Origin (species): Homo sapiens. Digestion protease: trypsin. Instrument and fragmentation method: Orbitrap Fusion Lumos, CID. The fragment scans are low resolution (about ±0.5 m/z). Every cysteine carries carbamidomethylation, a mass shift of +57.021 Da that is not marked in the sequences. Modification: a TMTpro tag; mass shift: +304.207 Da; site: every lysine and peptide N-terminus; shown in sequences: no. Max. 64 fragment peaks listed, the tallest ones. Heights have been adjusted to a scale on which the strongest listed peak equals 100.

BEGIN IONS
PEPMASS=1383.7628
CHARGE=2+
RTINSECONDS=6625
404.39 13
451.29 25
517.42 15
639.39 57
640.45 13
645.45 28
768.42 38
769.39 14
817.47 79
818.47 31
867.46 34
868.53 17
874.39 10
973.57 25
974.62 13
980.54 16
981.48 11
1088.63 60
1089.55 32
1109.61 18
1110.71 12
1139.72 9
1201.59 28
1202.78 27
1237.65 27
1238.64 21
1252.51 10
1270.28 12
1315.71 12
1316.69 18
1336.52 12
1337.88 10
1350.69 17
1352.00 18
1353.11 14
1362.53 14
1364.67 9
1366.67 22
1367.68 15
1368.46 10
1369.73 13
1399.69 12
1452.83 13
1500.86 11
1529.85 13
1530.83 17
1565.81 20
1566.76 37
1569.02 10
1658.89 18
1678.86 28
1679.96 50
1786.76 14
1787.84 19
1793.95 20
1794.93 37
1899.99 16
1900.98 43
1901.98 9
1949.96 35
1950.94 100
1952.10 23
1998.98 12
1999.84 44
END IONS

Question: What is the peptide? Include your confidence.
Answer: VIQGDGVDINTLQEIVEGMK - almost certain

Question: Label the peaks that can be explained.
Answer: 451.29 y1 +K | 639.39 y3 +GM | 768.42 y4 +E | 867.46 y5 +V | 980.54 y6 +I | 1109.61 y7 +E | 1237.65 y8 +Q | 1350.69 y9 +L | 1565.81 y11 +NT | 1678.86 y12 +I | 1793.95 y13 +D | 1949.96 y15 +GV | 404.39 b1 +V | 517.42 b2 +I | 645.45 b3 +Q | 817.47 b5 +GD | 874.39 b6 +G | 973.57 b7 +V | 1088.63 b8 +D | 1201.59 b9 +I | 1315.71 b10 +N | 1529.85 b12 +TL | 1899.99 b15 +QEI | 1998.98 b16 +V | 1399.69 b11-NH3 | 640.45 y3 isotope | 769.39 y4 isotope | 818.47 b5 isotope | 868.53 y5 isotope | 974.62 b7 isotope | 981.48 y6 isotope | 1089.55 b8 isotope | 1110.71 y7 isotope | 1238.64 y8 isotope

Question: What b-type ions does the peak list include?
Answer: b1, b2, b3, b5, b6, b7, b8, b9, b10, b12, b15 and b16.

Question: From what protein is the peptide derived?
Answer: Nicotinamide phosphoribosyltransferase (NAMPT, P43490), residues 350 to 369.

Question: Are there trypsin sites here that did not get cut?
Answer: The peptide contains none.

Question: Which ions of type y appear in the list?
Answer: y1, y3, y4, y5, y6, y7, y8, y9, y11, y12, y13 and y15.